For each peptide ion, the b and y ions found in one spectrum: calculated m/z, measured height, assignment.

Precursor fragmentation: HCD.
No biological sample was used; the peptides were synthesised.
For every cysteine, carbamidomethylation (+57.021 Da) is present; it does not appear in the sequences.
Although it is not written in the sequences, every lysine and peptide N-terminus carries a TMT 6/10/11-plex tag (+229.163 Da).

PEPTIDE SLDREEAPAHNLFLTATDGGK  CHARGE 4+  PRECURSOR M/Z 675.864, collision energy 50
peak 317.20 I=4.0 b1+
peak 351.21 I=4.0 b4++
peak 376.28 I=11.0 y1+
peak 415.73 I=3.0 b5++
peak 430.29 I=3.0 b2+
peak 433.30 I=7.0 y2+
peak 445.90 I=3.0 b10+++
peak 480.25 I=24.0 b6++
peak 483.91 I=10.0 b11+++
peak 490.32 I=28.0 y3+
peak 515.77 I=26.0 b7++
peak 545.31 I=12.0 b3+
peak 564.30 I=46.0 b8++
peak 599.82 I=100.0 b9++
peak 605.35 I=10.0 y4+
peak 608.33 I=1.0 b14+++
peak 668.35 I=9.0 b10++
peak 701.41 I=1.0 b4+
peak 706.39 I=7.0 y5+
peak 725.37 I=6.0 b11++
peak 777.43 I=4.0 y6+
peak 830.46 I=1.0 b5+
peak 878.48 I=3.0 y7+
peak 959.50 I=6.0 b6+
peak 991.56 I=1.0 y8+
peak 1030.54 I=6.0 b7+
peak 1127.59 I=2.0 b8+
peak 1198.63 I=7.0 b9+

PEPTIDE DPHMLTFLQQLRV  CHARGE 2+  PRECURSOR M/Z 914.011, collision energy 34
peak 274.19 I=3.0 y2+
peak 345.20 I=100.0 b1+
peak 442.25 I=4.0 b2+
peak 462.74 I=5.0 b6++
peak 536.28 I=5.0 b7++
peak 579.31 I=14.0 b3+
peak 592.82 I=3.0 b8++
peak 643.39 I=4.0 y5+
peak 693.39 I=3.0 y11++
peak 710.35 I=10.0 b4+
peak 720.88 I=6.0 b10++
peak 741.92 I=11.0 y12++
peak 756.47 I=4.0 y6+
peak 823.43 I=9.0 b5+
peak 855.47 I=5.0 b12++
peak 903.54 I=9.0 y7+
peak 1004.59 I=18.0 y8+
peak 1117.67 I=19.0 y9+
peak 1184.63 I=4.0 b8+
peak 1248.71 I=20.0 y10+
peak 1385.77 I=4.0 y11+
peak 1482.82 I=54.0 y12+

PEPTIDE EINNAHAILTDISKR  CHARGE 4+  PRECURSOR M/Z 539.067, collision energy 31
peak 175.12 I=4.0 y1+
peak 310.21 I=1.0 y3++
peak 359.21 I=3.0 b1+
peak 366.75 I=100.0 y4++
peak 424.26 I=1.0 y5++
peak 454.74 I=34.0 b6++
peak 461.62 I=25.0 y10+++
peak 472.30 I=4.0 b2+
peak 474.79 I=5.0 y6++
peak 485.29 I=3.0 y11+++
peak 490.26 I=31.0 b7++
peak 523.31 I=2.0 y12+++
peak 531.33 I=18.0 y7++
peak 546.80 I=14.0 b8++
peak 586.34 I=13.0 b3+
peak 587.87 I=43.0 y8++
peak 599.02 I=1.0 y14+++
peak 603.35 I=6.0 b9++
peak 623.39 I=78.0 y9++
peak 653.87 I=1.0 b10++
peak 660.38 I=1.0 b14+++
peak 691.92 I=33.0 y10++
peak 700.38 I=21.0 b4+
peak 711.38 I=27.0 b11++
peak 727.44 I=3.0 y11++
peak 771.42 I=36.0 b5+
peak 908.48 I=1.0 b6+
peak 948.57 I=1.0 y6+
peak 1061.65 I=1.0 y7+

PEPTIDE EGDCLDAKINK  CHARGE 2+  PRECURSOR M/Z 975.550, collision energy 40
peak 359.21 I=31.0 b1+
peak 376.28 I=50.0 y1+
peak 490.32 I=38.0 y2+
peak 516.35 I=23.0 y5++
peak 531.26 I=100.0 b3+
peak 603.40 I=26.0 y3+
peak 674.35 I=12.0 b8++
peak 691.29 I=18.0 b4+
peak 787.92 I=8.0 b10++
peak 804.38 I=12.0 b5+
peak 919.40 I=77.0 b6+
peak 990.44 I=21.0 b7+
peak 1031.70 I=33.0 y5+
peak 1347.70 I=17.0 b8+

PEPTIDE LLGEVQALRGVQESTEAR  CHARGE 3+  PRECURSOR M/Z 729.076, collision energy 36
peak 175.12 I=47.0 y1+
peak 246.16 I=100.0 y2+
peak 343.25 I=41.0 b1+
peak 375.20 I=2.0 y3+
peak 456.34 I=19.0 b2+
peak 476.25 I=3.0 y4+
peak 513.36 I=8.0 b3+
peak 563.28 I=27.0 y5+
peak 566.79 I=2.0 y10++
peak 605.38 I=19.0 b9++
peak 623.33 I=3.0 y11++
peak 633.89 I=4.0 b10++
peak 642.40 I=53.0 b4+
peak 658.85 I=5.0 y12++
peak 683.42 I=11.0 b11++
peak 692.32 I=7.0 y6+
peak 722.88 I=4.0 y13++
peak 741.47 I=25.0 b5+
peak 747.45 I=15.0 b12++
peak 772.41 I=30.0 y14++
peak 811.97 I=32.0 b13++
peak 820.38 I=17.0 y7+
peak 836.93 I=3.0 y15++
peak 855.49 I=17.0 b14++
peak 865.45 I=34.0 y16++
peak 869.53 I=16.0 b6+
peak 906.01 I=18.0 b15++
peak 921.99 I=57.0 y17++
peak 940.57 I=21.0 b7+
peak 970.54 I=86.0 b16++
peak 976.47 I=47.0 y9+
peak 1006.05 I=27.0 b17++
peak 1053.65 I=6.0 b8+

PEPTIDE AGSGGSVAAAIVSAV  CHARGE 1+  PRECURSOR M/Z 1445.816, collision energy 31
peak 301.21 I=6.0 b1+
peak 358.23 I=4.0 b2+
peak 445.26 I=6.0 b3+
peak 502.28 I=4.0 b4+
peak 559.30 I=6.0 b5+
peak 646.34 I=23.0 b6+
peak 745.40 I=40.0 b7+
peak 816.44 I=55.0 b8+
peak 887.48 I=67.0 b9+
peak 958.52 I=100.0 b10+
peak 1071.60 I=80.0 b11+
peak 1170.67 I=48.0 b12+
peak 1257.70 I=19.0 b13+
peak 1328.74 I=7.0 b14+

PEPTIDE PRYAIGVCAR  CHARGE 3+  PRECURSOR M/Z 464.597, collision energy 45
peak 175.12 I=100.0 y1+
peak 242.17 I=22.0 b2++
peak 246.16 I=10.0 y2+
peak 323.70 I=6.0 b3++
peak 359.22 I=8.0 b4++
peak 406.19 I=16.0 y3+
peak 415.76 I=5.0 b5++
peak 444.27 I=26.0 b6++
peak 483.32 I=2.0 b2+
peak 493.80 I=7.0 b7++
peak 505.26 I=7.0 y4+
peak 533.28 I=2.0 y9++
peak 562.28 I=48.0 y5+
peak 573.82 I=2.0 b8++
peak 609.34 I=4.0 b9++
peak 646.39 I=5.0 b3+
peak 675.36 I=21.0 y6+
peak 717.42 I=4.0 b4+
peak 746.40 I=15.0 y7+
peak 830.51 I=4.0 b5+
peak 887.53 I=16.0 b6+
peak 909.46 I=14.0 y8+
peak 986.60 I=2.0 b7+

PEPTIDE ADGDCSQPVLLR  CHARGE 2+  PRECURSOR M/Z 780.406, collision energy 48
peak 175.12 I=100.0 y1+
peak 288.20 I=15.0 y2+
peak 301.21 I=27.0 b1+
peak 401.29 I=11.0 y3+
peak 416.23 I=59.0 b2+
peak 473.26 I=28.0 b3+
peak 500.36 I=2.0 y4+
peak 588.28 I=90.0 b4+
peak 597.41 I=16.0 y5+
peak 725.47 I=3.0 y6+
peak 748.31 I=26.0 b5+
peak 812.50 I=3.0 y7+
peak 835.35 I=17.0 b6+
peak 963.40 I=19.0 b7+
peak 972.53 I=11.0 y8+
peak 1060.46 I=1.0 b8+
peak 1144.58 I=5.0 y10+